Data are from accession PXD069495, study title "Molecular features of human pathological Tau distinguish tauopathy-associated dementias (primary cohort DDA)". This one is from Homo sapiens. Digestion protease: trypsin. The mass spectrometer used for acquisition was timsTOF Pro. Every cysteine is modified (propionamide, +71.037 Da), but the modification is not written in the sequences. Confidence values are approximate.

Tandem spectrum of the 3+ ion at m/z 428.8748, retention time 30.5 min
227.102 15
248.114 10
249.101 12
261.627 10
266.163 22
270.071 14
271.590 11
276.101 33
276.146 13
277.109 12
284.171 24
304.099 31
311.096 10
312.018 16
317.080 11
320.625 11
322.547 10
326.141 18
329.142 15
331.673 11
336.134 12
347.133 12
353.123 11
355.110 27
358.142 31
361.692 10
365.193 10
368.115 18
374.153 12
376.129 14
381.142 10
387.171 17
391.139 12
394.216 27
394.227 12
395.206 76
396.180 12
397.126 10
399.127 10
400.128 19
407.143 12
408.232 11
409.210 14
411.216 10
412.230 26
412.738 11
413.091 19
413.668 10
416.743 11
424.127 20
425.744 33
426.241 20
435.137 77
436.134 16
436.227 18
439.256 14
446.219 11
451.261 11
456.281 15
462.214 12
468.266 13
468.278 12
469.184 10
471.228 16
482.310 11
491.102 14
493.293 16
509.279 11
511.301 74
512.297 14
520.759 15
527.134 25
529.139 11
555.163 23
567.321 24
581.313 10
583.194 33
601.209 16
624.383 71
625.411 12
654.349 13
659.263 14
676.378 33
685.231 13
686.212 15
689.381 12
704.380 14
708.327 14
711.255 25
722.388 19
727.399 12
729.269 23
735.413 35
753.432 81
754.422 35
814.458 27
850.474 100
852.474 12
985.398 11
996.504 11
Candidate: CEMPELVQHK
Certainty: confident
Chemical formula: C54H89N15O17S2
Calculated monoisotopic mass: 1283.6002 Da
Intensity explained: 40%
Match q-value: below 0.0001
Protein: Cytoskeleton-associated protein 5 (CKAP5, Q14008)
Precursor neutral mass: 1283.603 Da
Interpreted peaks: 266.163 [y(2)-H2O], 276.101 [a(2)], 284.171 [y(2)], 304.099 [b(2)], 358.142 [int(EMP)], 365.193 [int(VQH)], 395.206 [y(3)-NH3], 407.143 [a(3)], 412.230 [y(3)], 416.743 [y(7)-H2O^2+], 425.744 [y(7)^2+], 435.137 [b(3)], 439.256 [int(PELV)], 471.228 [int(MPEL)], 493.293 [y(4)-H2O], 511.301 [y(4)], 624.383 [y(5)], 735.413 [y(6)-H2O], 753.432 [y(6)], 850.474 [y(7)]